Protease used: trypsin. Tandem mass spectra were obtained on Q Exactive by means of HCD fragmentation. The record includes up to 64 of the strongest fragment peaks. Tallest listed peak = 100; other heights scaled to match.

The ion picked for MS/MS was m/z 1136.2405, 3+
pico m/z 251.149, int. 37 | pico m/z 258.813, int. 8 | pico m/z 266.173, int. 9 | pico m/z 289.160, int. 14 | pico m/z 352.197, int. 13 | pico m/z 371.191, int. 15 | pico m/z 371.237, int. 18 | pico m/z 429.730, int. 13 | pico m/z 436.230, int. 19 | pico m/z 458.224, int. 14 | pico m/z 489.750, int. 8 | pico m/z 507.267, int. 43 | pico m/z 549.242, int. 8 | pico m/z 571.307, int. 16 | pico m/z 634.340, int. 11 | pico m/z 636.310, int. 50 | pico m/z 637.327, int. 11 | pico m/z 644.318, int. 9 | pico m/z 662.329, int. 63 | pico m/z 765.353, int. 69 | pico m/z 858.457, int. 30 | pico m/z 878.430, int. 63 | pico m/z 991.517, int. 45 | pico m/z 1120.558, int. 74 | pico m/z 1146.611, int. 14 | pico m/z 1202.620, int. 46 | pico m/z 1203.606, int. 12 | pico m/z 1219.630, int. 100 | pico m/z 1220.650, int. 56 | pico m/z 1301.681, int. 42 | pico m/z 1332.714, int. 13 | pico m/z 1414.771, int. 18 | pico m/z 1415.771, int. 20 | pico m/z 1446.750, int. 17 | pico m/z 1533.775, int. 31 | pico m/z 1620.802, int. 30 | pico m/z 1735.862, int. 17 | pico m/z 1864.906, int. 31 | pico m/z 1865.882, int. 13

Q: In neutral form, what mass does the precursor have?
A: Mass (neutral) 3405.700 Da, computed as (m/z − 1.00728) × 3.

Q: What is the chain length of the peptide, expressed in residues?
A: Peptide length = 30 residues.

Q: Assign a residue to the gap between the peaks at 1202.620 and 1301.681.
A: gap=99.061; residue=valine (V); residue mass=99.068

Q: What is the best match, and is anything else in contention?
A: LHTYFPVSSLGVLQEDSSNIVELLEEAFNR (confidence 0.99)

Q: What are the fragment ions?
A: 1219.630: y10, 1120.558: y9, 765.353: y6, 878.430: y7, 662.329: b5, 636.310: y5, 1202.620: b11, 991.517: y8, 507.267: y4, 1301.681: b12, 251.149: b2, 1533.775: y13, 1864.906: y16, 1620.802: y14, 858.457: b7, 1415.771: b13 M+1, 436.230: y3, 1414.771: b13, 1735.862: y15, 1446.750: y12, 371.191: b6-H2O++, 289.160: y2, 352.197: b3, 429.730: b7++, 1332.714: y11, 644.318: b5-H2O, 549.242: internal HTYF